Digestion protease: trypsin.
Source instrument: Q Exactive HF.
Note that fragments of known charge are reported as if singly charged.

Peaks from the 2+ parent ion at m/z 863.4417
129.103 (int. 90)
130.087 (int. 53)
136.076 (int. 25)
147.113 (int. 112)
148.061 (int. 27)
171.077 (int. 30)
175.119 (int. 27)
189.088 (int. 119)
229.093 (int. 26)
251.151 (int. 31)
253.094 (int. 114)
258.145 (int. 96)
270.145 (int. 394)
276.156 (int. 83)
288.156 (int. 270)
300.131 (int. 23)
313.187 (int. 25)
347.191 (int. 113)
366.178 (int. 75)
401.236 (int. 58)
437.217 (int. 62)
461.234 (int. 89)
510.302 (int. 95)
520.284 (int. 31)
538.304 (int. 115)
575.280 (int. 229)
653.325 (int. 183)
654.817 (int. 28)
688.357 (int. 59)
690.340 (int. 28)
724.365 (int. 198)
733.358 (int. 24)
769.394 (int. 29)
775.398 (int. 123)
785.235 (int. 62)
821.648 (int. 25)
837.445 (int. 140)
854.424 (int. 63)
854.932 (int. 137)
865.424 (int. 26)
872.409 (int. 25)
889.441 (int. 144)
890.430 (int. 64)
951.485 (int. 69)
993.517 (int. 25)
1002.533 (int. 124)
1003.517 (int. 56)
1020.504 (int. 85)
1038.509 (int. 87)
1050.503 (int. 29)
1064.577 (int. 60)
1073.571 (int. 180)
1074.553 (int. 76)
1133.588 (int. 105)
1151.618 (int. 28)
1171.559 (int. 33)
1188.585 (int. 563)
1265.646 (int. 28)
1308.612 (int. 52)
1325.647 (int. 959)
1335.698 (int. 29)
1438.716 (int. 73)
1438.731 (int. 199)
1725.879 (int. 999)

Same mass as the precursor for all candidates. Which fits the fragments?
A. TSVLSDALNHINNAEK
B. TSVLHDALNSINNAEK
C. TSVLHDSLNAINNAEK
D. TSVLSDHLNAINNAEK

B: TSVLHDALNSINNAEK.

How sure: firm
Fragment assignments: 129.103 is y1-H2O | 130.087 is y1-NH3 | 147.113 is y1 | 171.077 is b2-H2O | 189.088 is b2 | 229.093 is internal-NN | 251.151 is internal-LH | 253.094 is internal-HD | 258.145 is y2-H2O | 270.145 is b3-H2O | 276.156 is y2 | 288.156 is b3 | 300.131 is internal-NNA | 347.191 is y3 | 366.178 is internal-LHD | 401.236 is b4 | 437.217 is internal-LHDA | 461.234 is y4 | 510.302 is a5 | 520.284 is b5-H2O | 538.304 is b5 | 575.280 is y5 | 653.325 is b6 | 654.817 is y12-NH3++ | 688.357 is y6 | 690.340 is b13++ | 724.365 is b7 | 769.394 is y14++ | 775.398 is y7 | 837.445 is b8 | 854.424 is prec-H2O++ | 854.932 is prec-NH3++ | 872.409 is y8-NH3 | 889.441 is y8 | 951.485 is b9 | 1002.533 is y9 | 1020.504 is b10-H2O | 1038.509 is b10 | 1073.571 is y10 | 1133.588 is b11-H2O | 1151.618 is b11 | 1171.559 is y11-NH3 | 1188.585 is y11 | 1265.646 is b12 | 1308.612 is y12-NH3 | 1325.647 is y12 | 1438.731 is y13 | 1725.879 is prec